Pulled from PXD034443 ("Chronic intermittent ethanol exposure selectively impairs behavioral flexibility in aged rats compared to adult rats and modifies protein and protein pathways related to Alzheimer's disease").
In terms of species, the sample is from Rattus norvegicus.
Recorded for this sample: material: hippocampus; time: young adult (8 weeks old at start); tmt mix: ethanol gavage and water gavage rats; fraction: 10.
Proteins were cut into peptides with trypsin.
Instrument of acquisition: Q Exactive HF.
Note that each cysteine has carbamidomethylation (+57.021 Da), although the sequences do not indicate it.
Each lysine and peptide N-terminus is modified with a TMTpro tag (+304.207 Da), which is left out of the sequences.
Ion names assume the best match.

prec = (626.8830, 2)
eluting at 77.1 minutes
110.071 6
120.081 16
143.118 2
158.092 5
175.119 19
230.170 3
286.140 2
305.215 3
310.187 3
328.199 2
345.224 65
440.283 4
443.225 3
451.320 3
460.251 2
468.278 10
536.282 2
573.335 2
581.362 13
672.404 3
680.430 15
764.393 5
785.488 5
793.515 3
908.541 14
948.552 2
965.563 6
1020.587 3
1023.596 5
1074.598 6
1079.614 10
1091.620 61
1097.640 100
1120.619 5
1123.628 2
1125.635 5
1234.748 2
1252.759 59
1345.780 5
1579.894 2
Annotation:
y1	175.119
y3	345.224
y4	460.251
y5	573.335
y6	672.404
y7	785.488
b1	468.278
b2	581.362
b3	680.430
b4	793.515
b5	908.541
b6	965.563
y1-NH3	158.092
y3-NH3	328.199
y4-NH3	443.225
a1	440.283
p	1252.759
IDG internal	286.140
whole tag	305.215
Rank 1: YIVIDGLR, confident
Mods: only the fixed ones
Calculated mass: 1251.7512 Da
Precursor mass error: +0.2 ppm
Explained intensity: 49%
Bond coverage: 7 of 7
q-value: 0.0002
From protein: Volume-regulated anion channel subunit LRRC8A (Lrrc8a, Q4V8I7)
Location: 534-541
Species: Rattus norvegicus